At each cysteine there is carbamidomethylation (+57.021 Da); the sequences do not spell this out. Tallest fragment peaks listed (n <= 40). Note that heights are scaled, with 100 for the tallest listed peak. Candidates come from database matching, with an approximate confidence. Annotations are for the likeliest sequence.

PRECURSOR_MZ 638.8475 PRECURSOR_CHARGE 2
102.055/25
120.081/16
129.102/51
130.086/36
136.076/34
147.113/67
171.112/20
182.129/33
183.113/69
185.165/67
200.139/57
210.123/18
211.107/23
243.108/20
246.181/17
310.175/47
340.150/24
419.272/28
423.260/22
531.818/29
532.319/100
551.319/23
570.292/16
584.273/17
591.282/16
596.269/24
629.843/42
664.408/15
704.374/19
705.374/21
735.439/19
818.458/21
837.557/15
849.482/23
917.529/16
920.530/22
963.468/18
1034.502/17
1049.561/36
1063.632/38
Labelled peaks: y1+ +K at 147.113, y2+ +Y at 310.175, y3+ +L at 423.260, y4+ +Q at 551.319, y5+ +L at 664.408, y6+ +A at 735.439, y7+ +N at 849.482, y9+ +EA at 1049.561, y1-H2O+ at 129.102, y1-NH3+ at 130.086, b2-H2O+ at 210.123, b2-NH3+ at 211.107, b3-NH3+ at 340.150, b6-NH3+ at 596.269, a2+ at 200.139, precursor-H2O++ at 629.843, imm. E at 102.055, imm. Y at 136.076
Putative peptide: QVEANALQLYK
Probability correct: 0.99
Chemical formula: C57H93N15O18
Calculated mass: 1275.6823 Da
Mass error: -1.5 ppm
Explained intensity: 48%
Bond coverage: 8 of 10
Residues whose order the peaks leave open: Q1-V2, E3-A4

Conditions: Species sampled: Segatella baroniae B14. Sample details: strain: B14; material: cells; medium: M2-B. Digestion: trypsin. Acquisition: HCD on Q Exactive HF.